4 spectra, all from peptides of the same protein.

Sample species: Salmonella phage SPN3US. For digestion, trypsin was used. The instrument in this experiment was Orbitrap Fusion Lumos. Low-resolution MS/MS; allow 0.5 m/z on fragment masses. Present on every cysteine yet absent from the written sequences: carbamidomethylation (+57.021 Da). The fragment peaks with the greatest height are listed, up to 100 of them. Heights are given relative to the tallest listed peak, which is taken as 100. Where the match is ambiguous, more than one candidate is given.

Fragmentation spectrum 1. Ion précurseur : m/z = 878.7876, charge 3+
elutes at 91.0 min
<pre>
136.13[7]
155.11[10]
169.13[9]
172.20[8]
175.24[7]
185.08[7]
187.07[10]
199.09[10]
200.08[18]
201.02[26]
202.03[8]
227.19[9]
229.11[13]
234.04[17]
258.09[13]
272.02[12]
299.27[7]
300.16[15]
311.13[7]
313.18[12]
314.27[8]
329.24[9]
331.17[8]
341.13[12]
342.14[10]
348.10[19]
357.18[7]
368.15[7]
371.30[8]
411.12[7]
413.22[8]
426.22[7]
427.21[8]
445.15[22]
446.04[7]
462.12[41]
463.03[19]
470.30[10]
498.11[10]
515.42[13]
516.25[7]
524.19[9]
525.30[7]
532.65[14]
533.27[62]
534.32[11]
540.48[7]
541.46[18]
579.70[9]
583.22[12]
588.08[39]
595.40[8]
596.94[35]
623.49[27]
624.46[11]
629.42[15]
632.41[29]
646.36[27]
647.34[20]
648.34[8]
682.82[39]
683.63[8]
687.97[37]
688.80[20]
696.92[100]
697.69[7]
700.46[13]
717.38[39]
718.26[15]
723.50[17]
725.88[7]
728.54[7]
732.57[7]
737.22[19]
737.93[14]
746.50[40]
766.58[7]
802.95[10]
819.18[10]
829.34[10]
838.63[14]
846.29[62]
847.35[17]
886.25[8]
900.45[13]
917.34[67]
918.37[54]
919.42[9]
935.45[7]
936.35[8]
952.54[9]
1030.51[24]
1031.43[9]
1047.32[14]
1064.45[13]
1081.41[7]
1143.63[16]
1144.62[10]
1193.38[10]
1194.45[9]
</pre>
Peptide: QALNNGHTVEQAEVLLAEALANNSK 0.99
Interpreted peaks: a2 172.20 | b2 200.08 | y2 234.04 | b3 313.18 | y3-NH3 331.17 | y3 348.10 | b7^2 368.15 | b4 427.21 | y4-NH3 445.15 | y4-NH3 M+1 446.04 | y4 462.12 | y5 533.27 | y5 M+1 534.32 | b11^2 596.94 | b12^2 632.41 | y6 646.36 | b13-H2O^2 687.97 | b13^2 696.92 | y7 717.38 | y7 M+1 718.26 | b14^2 746.50 | b15^2 802.95 | y8-NH3 829.34 | y8 846.29 | y8 M+1 847.35 | y9-NH3 or y17^2 900.45 | y9 917.34 | b9 935.45 | y10 1030.51 | y10 M+1 1031.43 | b10 1064.45 | y11 1143.63 | y11 M+1 1144.62

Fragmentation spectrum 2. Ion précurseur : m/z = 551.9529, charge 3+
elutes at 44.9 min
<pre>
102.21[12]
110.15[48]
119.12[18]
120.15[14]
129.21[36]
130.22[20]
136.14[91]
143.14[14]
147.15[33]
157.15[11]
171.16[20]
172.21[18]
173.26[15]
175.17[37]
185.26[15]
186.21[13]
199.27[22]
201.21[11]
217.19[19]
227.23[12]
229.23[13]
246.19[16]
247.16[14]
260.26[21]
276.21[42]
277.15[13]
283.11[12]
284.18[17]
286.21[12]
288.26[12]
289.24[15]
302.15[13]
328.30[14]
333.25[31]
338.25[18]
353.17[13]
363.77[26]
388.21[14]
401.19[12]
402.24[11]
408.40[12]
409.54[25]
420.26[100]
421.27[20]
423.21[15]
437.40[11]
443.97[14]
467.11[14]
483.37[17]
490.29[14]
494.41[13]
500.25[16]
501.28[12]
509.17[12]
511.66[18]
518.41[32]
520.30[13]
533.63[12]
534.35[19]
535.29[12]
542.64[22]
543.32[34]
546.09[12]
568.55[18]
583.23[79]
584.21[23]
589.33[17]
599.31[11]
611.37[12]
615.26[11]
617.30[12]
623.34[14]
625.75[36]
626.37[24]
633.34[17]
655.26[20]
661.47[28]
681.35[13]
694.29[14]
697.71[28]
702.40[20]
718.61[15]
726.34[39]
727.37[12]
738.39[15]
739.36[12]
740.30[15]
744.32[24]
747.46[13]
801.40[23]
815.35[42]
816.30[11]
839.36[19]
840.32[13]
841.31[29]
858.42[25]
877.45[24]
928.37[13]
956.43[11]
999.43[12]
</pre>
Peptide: EREVTEAIAHEELK 0.99
Interpreted peaks: imm. H 110.15 | y1 147.15 | y2 260.26 | b2 286.21 | b7^2 408.40 | y7^2 420.26 | b9^2 or y4-H2O 500.25 | y4 518.41 | y9^2 520.30 | b5 615.26 | b11^2 633.34 | y5 655.26 | y6 726.34 | y6 M+1 727.37 | b6 744.32 | b7 815.35 | b7 M+1 816.30 | y7 839.36 | b8 928.37 | b9 999.43

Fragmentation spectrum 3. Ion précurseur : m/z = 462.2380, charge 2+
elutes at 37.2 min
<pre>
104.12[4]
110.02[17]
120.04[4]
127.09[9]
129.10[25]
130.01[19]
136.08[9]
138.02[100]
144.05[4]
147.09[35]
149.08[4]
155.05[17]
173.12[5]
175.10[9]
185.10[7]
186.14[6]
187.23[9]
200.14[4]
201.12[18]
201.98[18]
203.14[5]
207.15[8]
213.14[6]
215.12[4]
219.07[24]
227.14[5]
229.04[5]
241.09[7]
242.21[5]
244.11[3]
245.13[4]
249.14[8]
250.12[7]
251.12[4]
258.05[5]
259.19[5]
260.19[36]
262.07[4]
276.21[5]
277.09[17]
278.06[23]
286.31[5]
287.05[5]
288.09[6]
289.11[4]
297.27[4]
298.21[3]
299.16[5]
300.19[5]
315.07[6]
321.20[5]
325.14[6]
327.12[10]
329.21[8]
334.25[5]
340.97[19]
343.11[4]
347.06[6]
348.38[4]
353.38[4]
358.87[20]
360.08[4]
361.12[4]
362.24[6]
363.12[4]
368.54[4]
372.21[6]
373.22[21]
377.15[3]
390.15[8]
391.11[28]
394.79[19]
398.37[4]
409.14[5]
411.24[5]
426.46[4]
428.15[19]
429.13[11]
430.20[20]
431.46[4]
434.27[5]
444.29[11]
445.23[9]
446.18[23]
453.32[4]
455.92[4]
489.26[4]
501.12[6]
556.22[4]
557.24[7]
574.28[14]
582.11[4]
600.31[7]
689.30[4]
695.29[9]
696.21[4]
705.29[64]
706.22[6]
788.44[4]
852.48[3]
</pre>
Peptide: AM[Oxidation]MQSVLK 0.99
Interpreted peaks: y1-H2O 129.10 | y1 147.09 | b2 219.07 | y2 260.19 | y4 446.18 | y5-NH3 557.24 | y5 574.28 | y6 705.29 | y6 M+1 706.22

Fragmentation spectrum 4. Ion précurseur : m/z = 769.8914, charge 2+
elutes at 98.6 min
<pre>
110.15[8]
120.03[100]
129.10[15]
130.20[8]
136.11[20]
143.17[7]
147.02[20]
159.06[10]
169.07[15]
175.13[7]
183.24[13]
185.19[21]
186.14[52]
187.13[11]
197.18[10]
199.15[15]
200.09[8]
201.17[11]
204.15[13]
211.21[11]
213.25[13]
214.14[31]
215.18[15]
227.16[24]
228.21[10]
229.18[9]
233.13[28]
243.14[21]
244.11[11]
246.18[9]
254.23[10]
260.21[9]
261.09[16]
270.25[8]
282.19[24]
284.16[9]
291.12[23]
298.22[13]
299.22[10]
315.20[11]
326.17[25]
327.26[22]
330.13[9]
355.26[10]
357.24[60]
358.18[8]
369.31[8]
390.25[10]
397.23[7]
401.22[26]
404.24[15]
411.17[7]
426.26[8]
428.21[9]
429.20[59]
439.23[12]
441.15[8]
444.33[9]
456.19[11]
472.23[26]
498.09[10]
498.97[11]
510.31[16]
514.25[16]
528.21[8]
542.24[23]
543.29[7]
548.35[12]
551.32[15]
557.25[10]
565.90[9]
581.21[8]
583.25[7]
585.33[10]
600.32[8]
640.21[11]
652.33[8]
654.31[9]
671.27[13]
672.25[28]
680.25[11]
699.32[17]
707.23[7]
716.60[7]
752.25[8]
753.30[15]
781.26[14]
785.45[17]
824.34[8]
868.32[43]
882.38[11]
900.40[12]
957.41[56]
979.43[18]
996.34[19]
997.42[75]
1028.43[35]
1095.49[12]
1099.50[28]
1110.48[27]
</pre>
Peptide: [Gln->pyro-Glu]-QAVFIESTEFLSGK 0.99
Interpreted peaks: imm. F 120.03 | y1-H2O 129.10 | y1 147.02 | y2-H2O 186.14 | y2 204.15 | b3 282.19 | y3 291.12 | a4 401.22 | y4 404.24 | b4-H2O 411.17 | b4 429.20 | a5 514.25 | b5 542.24 | b5 M+1 543.29 | y5 551.32 | b6-NH3 654.31 | b6 671.27 | y6 680.25 | y7 781.26 | y8 868.32 | y9-H2O 979.43 | y9 997.42 | y10 1110.48

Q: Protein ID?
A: Uncharacterized protein (SPN3US_0038, G5DED1).

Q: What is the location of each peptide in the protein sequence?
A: AMMQSVLK (22-29), QAVFIESTEFLSGK (31-44), EREVTEAIAHEELK (48-61), QALNNGHTVEQAEVLLAEALANNSK (159-183).

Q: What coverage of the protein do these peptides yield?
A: The protein has 206 residues and they cover 61 of them (30%).